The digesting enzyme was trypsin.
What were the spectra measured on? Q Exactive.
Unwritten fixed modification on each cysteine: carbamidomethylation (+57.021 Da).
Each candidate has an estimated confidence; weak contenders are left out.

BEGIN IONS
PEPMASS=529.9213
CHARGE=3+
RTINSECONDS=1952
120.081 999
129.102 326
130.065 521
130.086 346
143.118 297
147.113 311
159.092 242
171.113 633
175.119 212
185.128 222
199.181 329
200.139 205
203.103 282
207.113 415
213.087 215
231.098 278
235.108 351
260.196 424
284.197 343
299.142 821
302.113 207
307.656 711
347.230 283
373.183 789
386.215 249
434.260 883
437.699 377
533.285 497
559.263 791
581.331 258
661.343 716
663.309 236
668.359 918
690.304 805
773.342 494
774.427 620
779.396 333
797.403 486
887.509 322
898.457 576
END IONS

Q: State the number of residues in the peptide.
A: Peptide length = 13 residues.

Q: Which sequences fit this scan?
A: TRDWMTESFSSLK [99%]

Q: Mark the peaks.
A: y(1) 147.11 | y(2) 260.20 | y(3) 347.23 | y(4) 434.26 | y(5) 581.33 | y(6) 668.36 | y(7) 797.40 | y(8) 898.46 | b(3) 373.18 | b(4) 559.26 | b(5) 690.30 | y(1)-H2O 129.10 | y(1)-NH3 130.09 | y(7)-H2O 779.40 | b(6)-H2O 773.34 | internal TE-CO 203.10 | internal SF-CO 207.11 | internal TE-H2O 213.09 | internal TE 231.10 | internal SF 235.11 | internal DW 302.11 | Imm-F 120.08 | Imm-W 159.09